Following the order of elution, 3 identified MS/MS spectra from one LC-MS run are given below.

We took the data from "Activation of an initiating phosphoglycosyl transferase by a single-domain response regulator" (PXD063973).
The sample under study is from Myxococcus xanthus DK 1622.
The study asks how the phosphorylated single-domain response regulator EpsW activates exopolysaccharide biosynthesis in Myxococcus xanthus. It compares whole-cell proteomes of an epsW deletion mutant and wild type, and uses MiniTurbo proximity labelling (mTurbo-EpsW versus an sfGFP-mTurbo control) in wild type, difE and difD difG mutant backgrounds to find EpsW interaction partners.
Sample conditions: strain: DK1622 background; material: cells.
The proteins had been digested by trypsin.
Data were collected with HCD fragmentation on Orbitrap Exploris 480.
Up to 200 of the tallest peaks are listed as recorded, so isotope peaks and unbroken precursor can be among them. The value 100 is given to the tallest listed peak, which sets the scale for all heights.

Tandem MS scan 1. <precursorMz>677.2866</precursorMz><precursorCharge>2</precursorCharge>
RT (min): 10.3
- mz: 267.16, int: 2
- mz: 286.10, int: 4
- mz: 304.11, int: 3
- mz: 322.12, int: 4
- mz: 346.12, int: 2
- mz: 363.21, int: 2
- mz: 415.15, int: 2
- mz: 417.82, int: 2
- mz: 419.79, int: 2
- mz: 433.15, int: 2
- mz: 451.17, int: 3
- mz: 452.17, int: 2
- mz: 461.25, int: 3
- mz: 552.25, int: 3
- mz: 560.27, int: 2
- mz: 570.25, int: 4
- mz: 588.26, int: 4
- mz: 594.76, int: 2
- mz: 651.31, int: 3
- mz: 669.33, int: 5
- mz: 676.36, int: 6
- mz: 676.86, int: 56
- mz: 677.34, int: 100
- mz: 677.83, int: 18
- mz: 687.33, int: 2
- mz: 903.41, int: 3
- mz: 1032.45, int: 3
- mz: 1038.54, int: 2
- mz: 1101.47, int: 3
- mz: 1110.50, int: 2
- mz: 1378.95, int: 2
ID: VAGEGSSVSEESSE [strong, 85%]; alternatively anything else [very weak, 15%]
Source protein: Protein phosphatase/cyclic nucleotide-binding domain protein (MXAN_4398, Q1D452) | Position in protein: 252-265
Assigned peaks:
- y(3), 322.12
- y(4), 451.17
- b(7), 588.26
- b(8), 687.33
- b(10), 903.41
- b(11), 1032.45
- y(3)-H2O, 304.11
- y(4)-H2O, 433.15
- b(7)-H2O, 570.25
- b(8)-H2O, 669.33
- b(12)-H2O, 1101.47
- a(7), 560.27
- int. SEE, 346.12

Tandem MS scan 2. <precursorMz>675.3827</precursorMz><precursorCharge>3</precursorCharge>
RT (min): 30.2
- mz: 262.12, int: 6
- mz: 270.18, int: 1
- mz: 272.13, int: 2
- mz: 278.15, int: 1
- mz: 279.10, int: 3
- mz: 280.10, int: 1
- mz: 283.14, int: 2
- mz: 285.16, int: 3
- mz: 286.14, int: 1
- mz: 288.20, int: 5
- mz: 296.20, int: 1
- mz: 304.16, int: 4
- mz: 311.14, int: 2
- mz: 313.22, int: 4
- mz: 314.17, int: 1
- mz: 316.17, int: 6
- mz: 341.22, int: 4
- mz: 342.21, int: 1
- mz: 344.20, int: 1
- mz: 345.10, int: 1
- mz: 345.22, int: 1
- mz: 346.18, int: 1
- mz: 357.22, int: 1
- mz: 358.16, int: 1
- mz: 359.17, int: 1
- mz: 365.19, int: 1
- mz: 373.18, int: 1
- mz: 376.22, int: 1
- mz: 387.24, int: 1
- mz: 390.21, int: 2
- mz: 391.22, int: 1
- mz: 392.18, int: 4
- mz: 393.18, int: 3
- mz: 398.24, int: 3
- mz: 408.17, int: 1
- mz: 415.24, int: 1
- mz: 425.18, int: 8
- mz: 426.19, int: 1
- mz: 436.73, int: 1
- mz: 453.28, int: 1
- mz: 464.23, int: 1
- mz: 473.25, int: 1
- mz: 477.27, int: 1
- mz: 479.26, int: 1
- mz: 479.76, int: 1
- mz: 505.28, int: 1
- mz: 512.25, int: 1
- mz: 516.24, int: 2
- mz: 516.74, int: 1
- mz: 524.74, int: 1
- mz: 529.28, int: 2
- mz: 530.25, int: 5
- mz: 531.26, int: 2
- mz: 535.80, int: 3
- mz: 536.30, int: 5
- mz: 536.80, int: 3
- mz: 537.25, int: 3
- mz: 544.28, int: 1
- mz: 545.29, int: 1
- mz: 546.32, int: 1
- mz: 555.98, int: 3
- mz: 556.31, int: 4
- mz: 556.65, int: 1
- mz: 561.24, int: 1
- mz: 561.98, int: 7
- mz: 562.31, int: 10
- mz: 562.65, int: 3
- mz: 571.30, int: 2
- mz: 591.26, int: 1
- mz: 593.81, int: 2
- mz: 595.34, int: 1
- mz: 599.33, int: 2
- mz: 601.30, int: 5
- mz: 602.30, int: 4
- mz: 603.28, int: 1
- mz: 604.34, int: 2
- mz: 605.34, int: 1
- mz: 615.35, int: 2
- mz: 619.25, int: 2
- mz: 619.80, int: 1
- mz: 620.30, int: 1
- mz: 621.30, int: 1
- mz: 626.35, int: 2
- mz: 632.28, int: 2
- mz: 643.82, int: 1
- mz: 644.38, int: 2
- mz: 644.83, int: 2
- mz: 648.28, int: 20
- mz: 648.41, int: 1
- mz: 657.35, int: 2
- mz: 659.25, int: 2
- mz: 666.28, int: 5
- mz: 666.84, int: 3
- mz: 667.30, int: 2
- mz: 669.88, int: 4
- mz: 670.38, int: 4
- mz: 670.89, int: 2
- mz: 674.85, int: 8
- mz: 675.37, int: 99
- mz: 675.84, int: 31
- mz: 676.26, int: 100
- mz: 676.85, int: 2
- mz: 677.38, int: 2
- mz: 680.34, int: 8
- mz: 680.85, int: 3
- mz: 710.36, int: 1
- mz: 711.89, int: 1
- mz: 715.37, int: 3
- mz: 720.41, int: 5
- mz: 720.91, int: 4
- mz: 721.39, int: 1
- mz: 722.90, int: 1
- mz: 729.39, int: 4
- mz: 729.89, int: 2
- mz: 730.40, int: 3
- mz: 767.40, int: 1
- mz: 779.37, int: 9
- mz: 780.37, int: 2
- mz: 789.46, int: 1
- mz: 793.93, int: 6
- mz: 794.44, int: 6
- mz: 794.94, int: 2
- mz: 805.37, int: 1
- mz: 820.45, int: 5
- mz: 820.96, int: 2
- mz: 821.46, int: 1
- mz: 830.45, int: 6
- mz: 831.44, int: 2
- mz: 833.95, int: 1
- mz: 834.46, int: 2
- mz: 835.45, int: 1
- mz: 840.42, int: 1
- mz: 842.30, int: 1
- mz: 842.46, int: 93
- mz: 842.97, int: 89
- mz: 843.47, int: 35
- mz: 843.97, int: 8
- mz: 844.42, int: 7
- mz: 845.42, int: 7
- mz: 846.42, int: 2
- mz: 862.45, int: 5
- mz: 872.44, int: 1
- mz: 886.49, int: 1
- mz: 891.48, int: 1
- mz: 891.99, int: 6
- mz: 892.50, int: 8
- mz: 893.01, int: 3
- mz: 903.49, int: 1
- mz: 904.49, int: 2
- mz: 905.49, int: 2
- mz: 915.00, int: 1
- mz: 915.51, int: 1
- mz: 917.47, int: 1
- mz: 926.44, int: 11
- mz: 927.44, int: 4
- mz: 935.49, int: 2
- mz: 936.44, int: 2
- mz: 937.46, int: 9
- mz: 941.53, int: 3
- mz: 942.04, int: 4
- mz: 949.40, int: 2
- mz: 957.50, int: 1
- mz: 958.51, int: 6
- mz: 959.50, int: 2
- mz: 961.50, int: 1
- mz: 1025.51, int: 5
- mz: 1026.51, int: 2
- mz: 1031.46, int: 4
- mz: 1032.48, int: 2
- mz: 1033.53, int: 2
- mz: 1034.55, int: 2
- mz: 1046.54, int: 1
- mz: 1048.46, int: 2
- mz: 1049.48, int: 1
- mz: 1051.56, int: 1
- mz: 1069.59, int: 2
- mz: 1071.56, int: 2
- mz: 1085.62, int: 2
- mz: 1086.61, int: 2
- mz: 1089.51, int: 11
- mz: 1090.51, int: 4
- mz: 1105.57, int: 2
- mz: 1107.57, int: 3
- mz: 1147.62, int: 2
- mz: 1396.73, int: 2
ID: AAVVPFTPRPPLYPTELR [very strong, 99%]
Source protein: Sarcosine oxidase, beta subunit family protein (MXAN_3963, Q1D5D0) | Position in protein: 64-81
Assigned peaks:
- y(2), 288.20
- y(5), 615.35
- y(7), 891.48
- y(9), 1085.62
- y(11)++, 669.88
- y(12)++, 720.41
- y(13)++, 793.93
- y(14)++, 842.46
- y(15)++, 891.99
- y(16)++, 941.53
- b(4), 341.22
- y(12)-NH3++, 711.89
- y(14)-NH3++, 833.95
- a(4), 313.22
- int. AVV, 270.18
- int. VVP, 296.20
- int. PFT, 346.18
- int. PFTPR, 599.33
- y(11)++ isotope, 670.38
- y(12)++ isotope, 720.91
- y(13)++ isotope, 794.44
- y(13)++ 2nd isotope, 794.94
- y(14)-NH3++ isotope, 834.46
- y(14)++ isotope, 842.97
- y(14)++ 2nd isotope, 843.47
- y(14)++ 3rd isotope, 843.97
- y(15)++ isotope, 892.50
- y(16)++ isotope, 942.04

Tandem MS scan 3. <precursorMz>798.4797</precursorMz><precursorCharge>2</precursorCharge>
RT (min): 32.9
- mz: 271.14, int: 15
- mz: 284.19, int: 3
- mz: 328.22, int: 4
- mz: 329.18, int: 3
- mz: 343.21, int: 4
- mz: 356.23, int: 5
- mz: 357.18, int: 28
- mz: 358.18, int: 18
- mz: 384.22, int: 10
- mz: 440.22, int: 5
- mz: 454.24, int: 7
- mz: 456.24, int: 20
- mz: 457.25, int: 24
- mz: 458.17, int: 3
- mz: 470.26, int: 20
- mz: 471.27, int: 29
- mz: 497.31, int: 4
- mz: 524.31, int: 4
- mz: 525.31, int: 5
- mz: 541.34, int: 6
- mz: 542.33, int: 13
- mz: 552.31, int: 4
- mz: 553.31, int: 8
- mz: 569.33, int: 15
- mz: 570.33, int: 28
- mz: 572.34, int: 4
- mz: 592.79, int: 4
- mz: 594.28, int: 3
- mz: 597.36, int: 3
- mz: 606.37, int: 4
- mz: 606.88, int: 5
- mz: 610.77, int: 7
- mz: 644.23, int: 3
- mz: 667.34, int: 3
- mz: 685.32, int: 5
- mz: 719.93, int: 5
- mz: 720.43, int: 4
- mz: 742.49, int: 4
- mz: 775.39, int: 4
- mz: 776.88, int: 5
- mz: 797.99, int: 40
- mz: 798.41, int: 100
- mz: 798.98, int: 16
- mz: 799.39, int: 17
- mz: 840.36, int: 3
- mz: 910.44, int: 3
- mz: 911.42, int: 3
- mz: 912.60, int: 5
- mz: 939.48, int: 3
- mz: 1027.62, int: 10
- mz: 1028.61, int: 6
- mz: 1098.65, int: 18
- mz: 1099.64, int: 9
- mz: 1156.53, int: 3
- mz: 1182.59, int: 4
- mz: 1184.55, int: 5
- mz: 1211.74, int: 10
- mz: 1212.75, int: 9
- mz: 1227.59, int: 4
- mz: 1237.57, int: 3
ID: GVNILADAVKVTLGPK isolated at M+1 [strong, 90%]
Source protein: Chaperonin GroEL 2 (groEL2, Q1D2S1) | Position in protein: 18-33
Assigned peaks:
- y(7), 742.49
- y(9), 912.60
- y(10), 1027.62
- y(11), 1098.65
- y(12), 1211.74
- y(12)++, 606.37
- y(14)++, 719.93
- b(3), 271.14
- b(4), 384.22
- b(5), 497.31
- y(6)-NH3, 597.36
- a(4), 356.23
- precursor++, 797.99
- int. ADAV, 357.18
- y(12)++ isotope, 606.88
- y(14)++ isotope, 720.43
- y(12) isotope, 1212.75